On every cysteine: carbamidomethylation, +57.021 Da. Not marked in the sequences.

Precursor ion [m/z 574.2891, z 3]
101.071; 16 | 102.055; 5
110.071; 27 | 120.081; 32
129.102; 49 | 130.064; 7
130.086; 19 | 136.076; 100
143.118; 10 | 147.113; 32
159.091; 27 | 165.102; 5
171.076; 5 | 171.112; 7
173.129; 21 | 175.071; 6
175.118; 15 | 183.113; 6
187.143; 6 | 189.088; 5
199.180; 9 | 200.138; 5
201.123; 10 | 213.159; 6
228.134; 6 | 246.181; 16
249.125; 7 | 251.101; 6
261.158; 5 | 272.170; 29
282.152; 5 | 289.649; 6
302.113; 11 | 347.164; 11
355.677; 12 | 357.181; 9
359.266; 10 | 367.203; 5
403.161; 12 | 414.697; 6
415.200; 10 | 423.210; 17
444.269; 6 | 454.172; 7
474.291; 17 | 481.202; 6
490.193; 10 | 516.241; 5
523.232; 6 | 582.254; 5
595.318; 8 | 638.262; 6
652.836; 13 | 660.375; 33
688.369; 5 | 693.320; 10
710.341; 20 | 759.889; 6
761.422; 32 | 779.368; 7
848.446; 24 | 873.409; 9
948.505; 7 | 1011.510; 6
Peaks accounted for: 110.07 = imm(H) | 129.10 = y1-H2O | 130.09 = y1-NH3 | 136.08 = imm(Y) | 147.11 = y1 | 159.09 = imm(W) | 171.08 = ST-H2O internal | 189.09 = ST internal | 213.16 = IV internal | 246.18 = y2 | 251.10 = YS internal | 289.65 = b5-NH3^2 | 302.11 = WD internal | 347.16 = b6-NH3^2 | 355.68 = b6^2 | 359.27 = y3 | 367.20 = b3 | 403.16 = TWD internal | 415.20 = WDI internal | 474.29 = y4 | 481.20 = HIDD internal | 490.19 = STWD internal | 516.24 = TWDI internal | 595.32 = b5 | 660.38 = y5 | 693.32 = b6-NH3 | 710.34 = b6 | 761.42 = y6 | 779.37 = b13-NH3^2 | 848.45 = y7 | 873.41 = b7 | 1011.51 = y8
Ranking:
* KTHIDDYSTWDIVK [0.99]
Molecular formula: C78H117N19O25 | Bond coverage: 10 of 13 | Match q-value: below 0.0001 | Source protein: Palmitoyltransferase ZDHHC17 (Zdhhc17, Q80TN5) | Residues: 50-63 | Protein's organism: Mus musculus | Residues the ladder does not order: K1-H3, I4-D5

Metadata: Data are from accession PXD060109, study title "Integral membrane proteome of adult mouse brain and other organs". Species: Mus musculus. Proteins were digested with trypsin.